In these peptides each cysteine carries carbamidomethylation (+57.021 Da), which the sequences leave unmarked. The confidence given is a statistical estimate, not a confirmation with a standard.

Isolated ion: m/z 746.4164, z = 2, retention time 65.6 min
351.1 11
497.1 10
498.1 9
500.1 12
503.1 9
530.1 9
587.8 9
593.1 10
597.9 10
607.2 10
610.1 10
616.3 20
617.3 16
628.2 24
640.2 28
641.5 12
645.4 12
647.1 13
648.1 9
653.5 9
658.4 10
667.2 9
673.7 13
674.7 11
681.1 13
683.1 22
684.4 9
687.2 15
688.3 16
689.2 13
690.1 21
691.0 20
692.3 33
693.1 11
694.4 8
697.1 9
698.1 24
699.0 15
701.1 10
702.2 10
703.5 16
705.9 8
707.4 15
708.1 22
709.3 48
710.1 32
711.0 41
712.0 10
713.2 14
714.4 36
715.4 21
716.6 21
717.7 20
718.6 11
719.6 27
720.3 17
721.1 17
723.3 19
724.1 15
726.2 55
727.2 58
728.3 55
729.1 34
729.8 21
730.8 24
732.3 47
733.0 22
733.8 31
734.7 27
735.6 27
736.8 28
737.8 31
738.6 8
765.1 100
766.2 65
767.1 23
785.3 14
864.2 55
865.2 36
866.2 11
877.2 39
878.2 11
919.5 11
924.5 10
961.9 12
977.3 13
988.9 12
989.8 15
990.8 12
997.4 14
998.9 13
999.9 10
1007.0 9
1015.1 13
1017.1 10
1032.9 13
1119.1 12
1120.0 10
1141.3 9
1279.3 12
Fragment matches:
m/z 351.1: y3 +GM[Oxidation]K
m/z 708.1: y6 +PFL
m/z 765.1: y7 +G
m/z 864.2: y8 +V
m/z 977.3: y9 +L
m/z 1279.3: y12 +STN
m/z 628.2: b6
m/z 727.2: b7 +V
m/z 593.1: y5-H2O
m/z 690.1: y6-H2O
m/z 497.1: b5-H2O
m/z 610.1: b6-H2O
m/z 709.3: b7-H2O
m/z 865.2: y8 isotope
Putative IDs:
  VLSTNLVGPFLGM[Oxidation]K (very high, 99%)
PTMs: oxidation on M13 | Formula: C68H114N16O19S | Error: +1.0 ppm | Backbone bonds with an ion: 6 of 13 | Measured neutral mass: 1490.818 Da

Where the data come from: The protease here was trypsin. The experiment used CID for fragmentation. Expect fragment mass errors of up to 0.5 m/z.